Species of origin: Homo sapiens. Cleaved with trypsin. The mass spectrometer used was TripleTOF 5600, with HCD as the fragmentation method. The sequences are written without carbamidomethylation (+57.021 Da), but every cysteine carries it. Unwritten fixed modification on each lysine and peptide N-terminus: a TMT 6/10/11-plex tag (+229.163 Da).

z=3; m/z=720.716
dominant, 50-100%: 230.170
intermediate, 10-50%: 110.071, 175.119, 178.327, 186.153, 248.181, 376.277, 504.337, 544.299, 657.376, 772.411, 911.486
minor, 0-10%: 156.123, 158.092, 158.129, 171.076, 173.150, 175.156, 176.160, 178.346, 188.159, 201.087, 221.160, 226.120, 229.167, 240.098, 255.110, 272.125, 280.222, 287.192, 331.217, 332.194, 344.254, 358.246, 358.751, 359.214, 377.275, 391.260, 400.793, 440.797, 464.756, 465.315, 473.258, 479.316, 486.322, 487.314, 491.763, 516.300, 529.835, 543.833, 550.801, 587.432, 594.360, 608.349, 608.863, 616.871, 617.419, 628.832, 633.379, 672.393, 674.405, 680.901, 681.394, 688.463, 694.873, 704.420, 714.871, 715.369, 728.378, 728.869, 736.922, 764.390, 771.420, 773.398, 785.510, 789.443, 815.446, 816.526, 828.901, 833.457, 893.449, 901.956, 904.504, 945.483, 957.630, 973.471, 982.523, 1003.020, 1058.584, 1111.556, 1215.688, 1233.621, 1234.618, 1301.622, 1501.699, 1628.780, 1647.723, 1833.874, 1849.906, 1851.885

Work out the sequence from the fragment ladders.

Precursor: m/z 720.716; charge: 3+; neutral mass: 2159.126 Da.

The y ladder begins at 19.018 (water plus a proton) and is read from the C-terminus:
y1 376.277: +357.259 = K(+229.16)
y2 504.337: +128.060 = Q
y3 633.379: +129.042 = E
y4 704.420: +71.041 = A
y5 833.457: +129.037 = E
y6 904.504: +71.047 = A
How far from the last y ion to MH+? 1255.63 = a gap (residues unknown)

b series, read from the N-terminus, beginning at a proton (1.007):
b1 359.214: +358.207 = E with the terminal +229.16
b2 473.258: +114.044 = N
b3 544.299: +71.041 = A
b4 657.376: +113.077 = L/I
b5 772.411: +115.035 = D

Between the cleavages of b 772.411 and y 904.504, by the precursor mass: 484.23 = a gap (residues unknown)

Sequence with mass gaps: ENALD[484.23 Da]AEAEQK. Each L may be isoleucine.

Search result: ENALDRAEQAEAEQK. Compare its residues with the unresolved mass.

RAEQ accounts for the 484.23 gap (calc. 484.239).
Calculated mass 2159.122 Da; observed 2159.126 Da.

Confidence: secure
Annotation: 230.170 -> tag ion | 272.125 -> int. AEA | 331.217 -> a1 | 359.214 -> b1 | 376.277 -> y1 | 464.756 -> b6 2+ | 473.258 -> b2 | 486.322 -> y2-H2O | 487.314 -> y2-NH3 | 491.763 -> b7-NH3 2+ | 504.337 -> y2 | 516.300 -> a3 | 544.299 -> b3 | 628.832 -> b9 2+ | 633.379 -> y3 | 657.376 -> b4 | 694.873 -> y10 2+ | 704.420 -> y4 | 728.869 -> b11 2+ | 764.390 -> b12 2+ | 772.411 -> b5 | 815.446 -> y5-H2O | 828.901 -> b13 2+ | 833.457 -> y5 | 904.504 -> y6 | 911.486 -> b6-NH3 | 982.523 -> b7-NH3 | 1111.556 -> b8-NH3